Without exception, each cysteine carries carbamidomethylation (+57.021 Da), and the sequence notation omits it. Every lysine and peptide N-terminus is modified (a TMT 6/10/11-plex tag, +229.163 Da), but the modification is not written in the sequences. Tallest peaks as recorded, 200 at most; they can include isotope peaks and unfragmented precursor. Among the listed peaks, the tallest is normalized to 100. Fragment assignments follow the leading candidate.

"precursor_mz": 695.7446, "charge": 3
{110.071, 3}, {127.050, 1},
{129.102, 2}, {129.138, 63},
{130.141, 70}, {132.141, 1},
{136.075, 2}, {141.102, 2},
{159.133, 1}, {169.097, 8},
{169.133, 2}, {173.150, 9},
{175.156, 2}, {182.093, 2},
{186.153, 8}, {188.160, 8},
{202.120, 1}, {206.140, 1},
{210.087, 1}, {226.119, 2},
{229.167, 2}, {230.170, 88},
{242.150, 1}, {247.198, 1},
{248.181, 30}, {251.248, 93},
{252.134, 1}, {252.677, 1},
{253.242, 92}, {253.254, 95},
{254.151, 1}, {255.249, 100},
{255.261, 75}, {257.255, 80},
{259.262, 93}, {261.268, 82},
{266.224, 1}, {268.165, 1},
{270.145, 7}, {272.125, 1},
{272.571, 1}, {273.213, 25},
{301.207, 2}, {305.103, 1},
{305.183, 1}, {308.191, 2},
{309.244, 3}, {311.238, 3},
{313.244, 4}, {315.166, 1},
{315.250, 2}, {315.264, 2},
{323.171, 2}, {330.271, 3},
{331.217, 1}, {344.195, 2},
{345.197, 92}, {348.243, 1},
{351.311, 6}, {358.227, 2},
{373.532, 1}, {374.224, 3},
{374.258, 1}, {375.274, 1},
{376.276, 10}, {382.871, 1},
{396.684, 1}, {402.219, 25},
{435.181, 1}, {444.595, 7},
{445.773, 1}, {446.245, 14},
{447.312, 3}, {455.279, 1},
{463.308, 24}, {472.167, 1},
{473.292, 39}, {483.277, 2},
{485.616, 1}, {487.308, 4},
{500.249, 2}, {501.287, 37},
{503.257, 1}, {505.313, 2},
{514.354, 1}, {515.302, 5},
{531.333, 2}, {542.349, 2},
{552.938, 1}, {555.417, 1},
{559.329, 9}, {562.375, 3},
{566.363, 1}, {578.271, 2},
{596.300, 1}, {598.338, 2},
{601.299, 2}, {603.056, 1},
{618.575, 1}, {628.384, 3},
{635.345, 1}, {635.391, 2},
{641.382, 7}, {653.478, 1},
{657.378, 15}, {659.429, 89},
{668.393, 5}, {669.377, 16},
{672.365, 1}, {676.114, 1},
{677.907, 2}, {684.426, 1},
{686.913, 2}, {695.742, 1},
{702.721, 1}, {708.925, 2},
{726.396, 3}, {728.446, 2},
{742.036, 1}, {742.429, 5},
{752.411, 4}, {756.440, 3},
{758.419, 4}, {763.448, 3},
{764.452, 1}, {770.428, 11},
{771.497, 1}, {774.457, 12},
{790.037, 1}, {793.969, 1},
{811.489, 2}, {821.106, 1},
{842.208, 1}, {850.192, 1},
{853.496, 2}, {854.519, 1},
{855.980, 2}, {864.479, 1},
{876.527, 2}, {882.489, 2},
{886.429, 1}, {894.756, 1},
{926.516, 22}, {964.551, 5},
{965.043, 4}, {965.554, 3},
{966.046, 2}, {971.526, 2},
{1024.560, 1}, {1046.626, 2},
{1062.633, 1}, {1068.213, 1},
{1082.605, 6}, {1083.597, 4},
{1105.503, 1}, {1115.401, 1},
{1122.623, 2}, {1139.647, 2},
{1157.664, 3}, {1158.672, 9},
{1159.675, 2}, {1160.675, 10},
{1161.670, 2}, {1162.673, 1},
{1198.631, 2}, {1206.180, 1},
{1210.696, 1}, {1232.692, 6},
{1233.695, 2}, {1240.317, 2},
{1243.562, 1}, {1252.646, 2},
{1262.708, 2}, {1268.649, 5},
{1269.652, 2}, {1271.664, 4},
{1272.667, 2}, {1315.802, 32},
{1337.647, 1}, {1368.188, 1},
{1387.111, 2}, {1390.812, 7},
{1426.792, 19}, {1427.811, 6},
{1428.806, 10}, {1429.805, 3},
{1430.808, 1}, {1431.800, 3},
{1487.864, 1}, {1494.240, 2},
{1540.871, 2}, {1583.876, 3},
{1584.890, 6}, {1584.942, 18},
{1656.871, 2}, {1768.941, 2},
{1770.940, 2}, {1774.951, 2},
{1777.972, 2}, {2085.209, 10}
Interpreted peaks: 345.197 b1 | 659.429 y4 | 230.170 cleaved tag | 130.141 reporter | 129.138 reporter | 473.292 a3 | 501.287 b3 | 1315.802 y8 | 402.219 b2 | 463.308 y2 | 1426.792 b10 | 1584.942 y11 | 669.377 b5 | 657.378 internal PSKD | 774.457 y5 | 770.428 b6 | 376.276 y1 | 2085.209 p | 270.145 internal PAT | 641.382 a5 | 742.429 a6 | 752.411 b6-H2O | 562.375 y3 | 756.440 y5-H2O | 374.224 a2 | 542.349 internal PSK | 708.925 y9++ | 483.277 b3-H2O | 811.489 internal PATPSK | 598.338 b4 | 853.496 internal PSKDPV | 252.134 internal PAT-H2O | 254.151 internal GVP | 566.363 y6++ | 268.165 internal VPA | 695.742 p+++
Possible peptides:
  N[Deamidated]GVPATPSKDPVSK [99%]
Formula: C84[13C]12H160N19[15N]3O28
Theoretical neutral mass: 2084.2086 Da
Cleavages seen: 12 of 13
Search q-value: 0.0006
Order not fixed by the main ion series: P7-S8

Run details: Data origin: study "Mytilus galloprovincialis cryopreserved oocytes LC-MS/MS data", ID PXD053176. The sample is from Mytilus galloprovincialis. Recorded for this sample: material: oocytes; multiplexed conditions: seawater control, DMSO 1.5 M, ethylene glycol 1.5 M, each cryoprotectant with flash freezing or monitored slow freezing; fraction: 5. Digest: trypsin. Mass spectrometer used: LTQ Orbitrap Elite.